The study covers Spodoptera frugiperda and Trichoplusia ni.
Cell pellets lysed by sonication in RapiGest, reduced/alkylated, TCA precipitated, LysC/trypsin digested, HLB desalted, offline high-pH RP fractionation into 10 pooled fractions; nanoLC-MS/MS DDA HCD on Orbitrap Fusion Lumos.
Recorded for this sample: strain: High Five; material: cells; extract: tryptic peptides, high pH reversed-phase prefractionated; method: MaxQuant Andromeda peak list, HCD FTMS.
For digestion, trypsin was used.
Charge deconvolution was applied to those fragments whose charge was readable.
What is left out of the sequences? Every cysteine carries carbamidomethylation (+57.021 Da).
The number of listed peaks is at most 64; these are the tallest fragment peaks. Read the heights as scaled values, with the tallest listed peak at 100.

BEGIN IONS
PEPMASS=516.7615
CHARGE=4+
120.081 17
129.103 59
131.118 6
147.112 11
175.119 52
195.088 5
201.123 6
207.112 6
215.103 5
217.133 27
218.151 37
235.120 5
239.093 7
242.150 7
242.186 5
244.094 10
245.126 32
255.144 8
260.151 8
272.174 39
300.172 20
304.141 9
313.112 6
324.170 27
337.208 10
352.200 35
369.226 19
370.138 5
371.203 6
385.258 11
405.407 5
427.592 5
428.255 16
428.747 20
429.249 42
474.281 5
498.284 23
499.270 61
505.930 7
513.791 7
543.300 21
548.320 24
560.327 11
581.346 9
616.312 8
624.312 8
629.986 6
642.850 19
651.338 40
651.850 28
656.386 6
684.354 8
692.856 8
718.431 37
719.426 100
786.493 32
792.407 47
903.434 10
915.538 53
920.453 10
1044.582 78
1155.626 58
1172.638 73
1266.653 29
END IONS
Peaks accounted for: 175.119: y1 +R, 560.327: y5, 337.208: y6^2+ +I, 786.493: y7 +L, 915.538: y8 +E, 1044.582: y9 +E, 1172.638: y10 +Q, 651.338: y11^2+ +E, 242.186: b2 +LK, 616.312: b5 +DQM, 543.300: y5-NH3, 656.386: y6-NH3, 513.791: y9-H2O^2+, 242.150: int. IAG
Proposed sequence: LKDQMM[+15.9949]EQEELIAGTRR, probability 70% / LKDQM[+15.9949]MEQEELIAGTRR, probability 25%
Protein match: Kinesin-like protein (LOC113504608, A0A7E5WR31)
Residues: 453-469
Neutral mass: 2063.017 Da